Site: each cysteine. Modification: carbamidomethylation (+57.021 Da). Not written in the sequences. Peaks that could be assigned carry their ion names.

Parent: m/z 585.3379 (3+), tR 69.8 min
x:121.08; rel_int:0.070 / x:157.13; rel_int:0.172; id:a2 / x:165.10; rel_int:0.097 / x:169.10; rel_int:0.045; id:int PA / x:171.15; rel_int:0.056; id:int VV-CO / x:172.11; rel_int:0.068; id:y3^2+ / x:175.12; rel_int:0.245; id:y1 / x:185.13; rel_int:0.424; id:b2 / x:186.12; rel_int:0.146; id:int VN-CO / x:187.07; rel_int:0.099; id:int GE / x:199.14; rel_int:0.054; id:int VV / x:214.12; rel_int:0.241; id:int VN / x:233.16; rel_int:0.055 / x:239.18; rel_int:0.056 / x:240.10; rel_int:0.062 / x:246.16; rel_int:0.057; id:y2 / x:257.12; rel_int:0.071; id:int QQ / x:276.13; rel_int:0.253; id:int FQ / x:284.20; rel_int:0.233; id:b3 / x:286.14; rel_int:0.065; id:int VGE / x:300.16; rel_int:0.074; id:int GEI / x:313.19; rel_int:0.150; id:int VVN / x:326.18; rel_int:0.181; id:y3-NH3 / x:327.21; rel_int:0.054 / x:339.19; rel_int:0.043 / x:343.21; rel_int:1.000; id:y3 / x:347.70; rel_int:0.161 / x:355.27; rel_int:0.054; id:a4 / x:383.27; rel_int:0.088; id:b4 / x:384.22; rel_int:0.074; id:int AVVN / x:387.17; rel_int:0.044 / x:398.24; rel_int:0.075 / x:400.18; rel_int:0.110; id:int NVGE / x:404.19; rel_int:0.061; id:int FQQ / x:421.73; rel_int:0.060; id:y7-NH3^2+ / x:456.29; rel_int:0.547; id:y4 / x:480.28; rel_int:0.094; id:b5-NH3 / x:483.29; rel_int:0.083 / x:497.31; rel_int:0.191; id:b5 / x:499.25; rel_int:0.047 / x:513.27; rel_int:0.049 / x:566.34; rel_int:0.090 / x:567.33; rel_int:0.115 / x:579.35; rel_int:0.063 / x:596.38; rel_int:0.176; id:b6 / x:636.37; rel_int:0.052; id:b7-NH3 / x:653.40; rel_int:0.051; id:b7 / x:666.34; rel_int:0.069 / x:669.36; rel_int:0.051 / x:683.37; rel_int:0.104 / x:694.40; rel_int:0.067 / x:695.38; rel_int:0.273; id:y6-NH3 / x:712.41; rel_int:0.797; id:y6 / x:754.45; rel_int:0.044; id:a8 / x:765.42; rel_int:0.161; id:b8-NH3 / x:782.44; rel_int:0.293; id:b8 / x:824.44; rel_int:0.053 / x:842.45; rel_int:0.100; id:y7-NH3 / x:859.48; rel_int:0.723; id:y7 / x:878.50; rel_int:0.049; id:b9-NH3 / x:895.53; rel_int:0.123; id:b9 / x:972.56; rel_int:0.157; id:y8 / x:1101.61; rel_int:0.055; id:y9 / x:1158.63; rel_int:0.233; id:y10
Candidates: {"IAVVNVGEIFQQLPAR": "99%"}
Chemical formula: C80H132N22O22
Monoisotopic mass: 1752.9887 Da
Matched intensity: 84%
Bond coverage: 13 of 15
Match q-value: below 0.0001
Species: Photorhabdus laumondii

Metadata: Origin (species): Photorhabdus laumondii. Digestion protease: trypsin. The spectra were recorded on Q Exactive.